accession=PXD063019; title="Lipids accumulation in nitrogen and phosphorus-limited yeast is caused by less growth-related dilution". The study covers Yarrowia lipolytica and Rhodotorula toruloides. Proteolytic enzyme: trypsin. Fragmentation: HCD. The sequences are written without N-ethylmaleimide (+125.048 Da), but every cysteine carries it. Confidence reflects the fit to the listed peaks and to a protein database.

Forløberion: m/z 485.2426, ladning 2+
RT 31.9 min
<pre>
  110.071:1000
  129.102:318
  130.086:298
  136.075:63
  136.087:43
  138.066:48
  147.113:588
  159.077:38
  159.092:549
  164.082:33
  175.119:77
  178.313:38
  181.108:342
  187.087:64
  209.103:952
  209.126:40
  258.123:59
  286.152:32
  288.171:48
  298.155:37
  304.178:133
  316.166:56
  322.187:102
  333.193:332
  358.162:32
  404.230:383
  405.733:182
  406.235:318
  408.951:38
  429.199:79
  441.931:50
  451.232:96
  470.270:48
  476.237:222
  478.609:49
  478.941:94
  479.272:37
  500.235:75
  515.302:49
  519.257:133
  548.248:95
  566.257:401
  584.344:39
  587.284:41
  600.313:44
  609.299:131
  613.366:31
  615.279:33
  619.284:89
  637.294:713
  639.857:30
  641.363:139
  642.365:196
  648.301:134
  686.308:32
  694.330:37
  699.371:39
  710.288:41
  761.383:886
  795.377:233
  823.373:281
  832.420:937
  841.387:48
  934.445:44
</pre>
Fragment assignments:
- 147.113: y1 +K
- 333.193: y2 +W
- 404.230: y3 +A
- 519.257: y4 +D
- 648.301: y5 +E
- 761.383: y6 +L
- 832.420: y7 +A
- 209.103: b2 +HA
- 322.187: b3 +L
- 451.232: b4 +E
- 566.257: b5 +D
- 637.294: b6 +A
- 823.373: b7 +W
- 129.102: y1-H2O
- 130.086: y1-NH3
- 316.166: y2-NH3
- 304.178: b3-H2O
- 548.248: b5-H2O
- 619.284: b6-H2O
- 181.108: a2
- 609.299: a6
- 795.377: a7
- 476.237: parent-H2O 2+
- 258.123: int. AW
- 358.162: int. LED
- 429.199: int. ALED
- 110.071: immonium H
- 159.092: immonium W
Top candidate: HALEDAWK
ID confidence: near certain
Modified residues: none | Monoisotopic mass: 968.4716 Da | Share of listed intensity explained: 81% | Backbone bonds with an ion: 7 of 7 | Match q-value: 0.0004 | Observed mass: 968.471 Da | Stretches of unproven order: none